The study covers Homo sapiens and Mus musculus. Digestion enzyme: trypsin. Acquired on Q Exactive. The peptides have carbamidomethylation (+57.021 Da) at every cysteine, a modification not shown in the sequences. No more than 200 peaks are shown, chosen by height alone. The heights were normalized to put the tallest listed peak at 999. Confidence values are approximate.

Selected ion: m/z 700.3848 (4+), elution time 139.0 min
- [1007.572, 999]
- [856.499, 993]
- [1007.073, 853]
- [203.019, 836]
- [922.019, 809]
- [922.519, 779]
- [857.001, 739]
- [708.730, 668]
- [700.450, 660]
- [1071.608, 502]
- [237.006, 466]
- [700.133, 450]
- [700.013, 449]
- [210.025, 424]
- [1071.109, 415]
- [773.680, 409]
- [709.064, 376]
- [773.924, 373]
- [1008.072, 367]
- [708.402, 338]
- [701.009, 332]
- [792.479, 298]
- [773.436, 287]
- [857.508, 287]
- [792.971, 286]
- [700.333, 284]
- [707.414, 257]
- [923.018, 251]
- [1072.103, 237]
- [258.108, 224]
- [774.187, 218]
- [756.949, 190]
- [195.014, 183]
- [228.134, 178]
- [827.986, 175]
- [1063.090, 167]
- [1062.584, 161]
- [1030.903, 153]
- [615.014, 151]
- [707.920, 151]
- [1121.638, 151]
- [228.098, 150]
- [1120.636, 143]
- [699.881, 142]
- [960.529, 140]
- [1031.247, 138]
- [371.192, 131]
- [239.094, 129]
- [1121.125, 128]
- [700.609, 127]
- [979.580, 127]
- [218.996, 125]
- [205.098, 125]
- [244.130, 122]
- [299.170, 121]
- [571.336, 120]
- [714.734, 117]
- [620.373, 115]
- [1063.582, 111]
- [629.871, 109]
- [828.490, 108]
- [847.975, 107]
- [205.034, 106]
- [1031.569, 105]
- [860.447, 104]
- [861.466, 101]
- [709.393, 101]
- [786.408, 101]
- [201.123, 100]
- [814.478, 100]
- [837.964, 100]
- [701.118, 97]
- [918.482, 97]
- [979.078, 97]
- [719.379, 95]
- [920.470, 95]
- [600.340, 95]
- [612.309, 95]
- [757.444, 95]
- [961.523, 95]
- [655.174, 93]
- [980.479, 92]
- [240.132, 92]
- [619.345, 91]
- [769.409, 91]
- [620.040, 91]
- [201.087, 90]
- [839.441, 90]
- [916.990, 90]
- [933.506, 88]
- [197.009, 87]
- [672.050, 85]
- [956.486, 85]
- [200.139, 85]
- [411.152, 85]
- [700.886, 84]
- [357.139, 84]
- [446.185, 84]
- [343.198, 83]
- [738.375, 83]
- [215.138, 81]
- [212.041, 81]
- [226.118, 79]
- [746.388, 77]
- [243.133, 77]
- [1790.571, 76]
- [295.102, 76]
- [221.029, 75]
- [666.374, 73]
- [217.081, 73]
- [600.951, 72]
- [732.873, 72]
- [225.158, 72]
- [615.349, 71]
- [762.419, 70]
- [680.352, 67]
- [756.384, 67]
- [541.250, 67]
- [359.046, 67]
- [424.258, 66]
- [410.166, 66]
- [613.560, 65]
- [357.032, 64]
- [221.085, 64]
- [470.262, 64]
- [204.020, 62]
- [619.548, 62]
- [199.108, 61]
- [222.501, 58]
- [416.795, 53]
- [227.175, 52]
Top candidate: STGEALVQGLMGAAVTLKNLTGLNQRR
Estimated confidence: strong
Molecular formula: C118H208N38O38S
Precursor error: -4.7 ppm
Explained intensity: 42%
Precursor neutral mass: 2797.510 Da
Stretches of unproven order: S1-A5, G9-L10, T16-R27
Annotated peaks:
b3-H2O	228.098
int. GEA	258.108
int. QGL	299.170
int. AAVT	343.198
b4-H2O	357.139
int. GEAL	371.192
b5	446.185
y16³⁺	571.336
y17³⁺	615.014
y17³⁺ iso1	615.349
y12²⁺	707.414
y12²⁺ iso1	707.920
y13²⁺	756.949
y13²⁺ iso1	757.444
b8	786.408
y14²⁺	792.479
y15²⁺	827.986
y15²⁺ iso1	828.490
y16-NH3²⁺	847.975
y16²⁺	856.499
y16²⁺ iso1	857.001
y16²⁺ iso2	857.508
y17²⁺	922.019
y17²⁺ iso1	922.519
y17²⁺ iso2	923.018
y19²⁺	1007.073
y19²⁺ iso1	1007.572
y19²⁺ iso2	1008.072
y20-NH3²⁺	1062.584
y20-NH3²⁺ iso1	1063.090
y20-NH3²⁺ iso2	1063.582
y20²⁺	1071.109
y20²⁺ iso1	1071.608
y20²⁺ iso2	1072.103
y21²⁺	1120.636